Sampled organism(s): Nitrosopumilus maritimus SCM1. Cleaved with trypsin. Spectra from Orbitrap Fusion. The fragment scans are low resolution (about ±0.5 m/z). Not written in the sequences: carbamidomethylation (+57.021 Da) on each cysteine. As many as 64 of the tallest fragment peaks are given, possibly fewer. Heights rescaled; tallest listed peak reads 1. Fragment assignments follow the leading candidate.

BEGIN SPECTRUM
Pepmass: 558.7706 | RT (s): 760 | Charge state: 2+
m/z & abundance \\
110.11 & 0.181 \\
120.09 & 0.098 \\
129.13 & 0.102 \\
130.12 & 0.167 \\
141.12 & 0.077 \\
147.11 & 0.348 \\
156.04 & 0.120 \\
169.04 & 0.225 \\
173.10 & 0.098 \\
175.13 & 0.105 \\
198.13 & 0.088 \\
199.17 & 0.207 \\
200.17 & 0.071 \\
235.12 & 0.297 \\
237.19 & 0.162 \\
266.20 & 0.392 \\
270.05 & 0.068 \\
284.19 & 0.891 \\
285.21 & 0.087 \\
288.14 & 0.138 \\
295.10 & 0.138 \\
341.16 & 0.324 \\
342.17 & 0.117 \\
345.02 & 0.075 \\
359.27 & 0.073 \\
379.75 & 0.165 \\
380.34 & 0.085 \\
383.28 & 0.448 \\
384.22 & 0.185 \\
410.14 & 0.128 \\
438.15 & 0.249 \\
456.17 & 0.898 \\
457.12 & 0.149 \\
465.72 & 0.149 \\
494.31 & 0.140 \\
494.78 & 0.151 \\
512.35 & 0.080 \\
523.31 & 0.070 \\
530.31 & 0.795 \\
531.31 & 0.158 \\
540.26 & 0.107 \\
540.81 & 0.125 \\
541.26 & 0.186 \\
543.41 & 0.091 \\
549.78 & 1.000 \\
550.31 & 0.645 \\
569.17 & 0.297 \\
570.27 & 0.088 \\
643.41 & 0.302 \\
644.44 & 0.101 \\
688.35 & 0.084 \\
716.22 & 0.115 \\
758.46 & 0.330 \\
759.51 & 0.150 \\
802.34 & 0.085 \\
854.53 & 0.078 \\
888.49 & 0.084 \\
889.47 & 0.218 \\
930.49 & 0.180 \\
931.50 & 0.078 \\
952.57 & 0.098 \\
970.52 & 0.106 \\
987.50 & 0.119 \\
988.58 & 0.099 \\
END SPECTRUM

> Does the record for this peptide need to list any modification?
The answer is no.

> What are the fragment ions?
147.11	y1
284.19	y2
383.28	y3
530.31	y4
643.41	y5
758.46	y6
379.75	y6++
930.49	y8
465.72	y8++
987.50	y9
494.31	y9++
359.27	b4
129.13	y1-H2O
130.12	y1-NH3
266.20	y2-H2O
512.35	y4-H2O
169.04	b2-H2O
341.16	b4-H2O
456.17	b5-H2O
569.17	b6-H2O
716.22	b7-H2O
970.52	b9 or y9-NH3
549.78	precursor-H2O++
110.11	Imm-H
120.09	Imm-F
457.12	b5-H2O isotope
531.31	y4 isotope
570.27	b6-H2O isotope
644.44	y5 isotope
759.51	y6 isotope
931.50	y8 isotope

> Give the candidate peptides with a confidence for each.
EGGDDLFVHK (0.99)

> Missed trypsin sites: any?
Zero.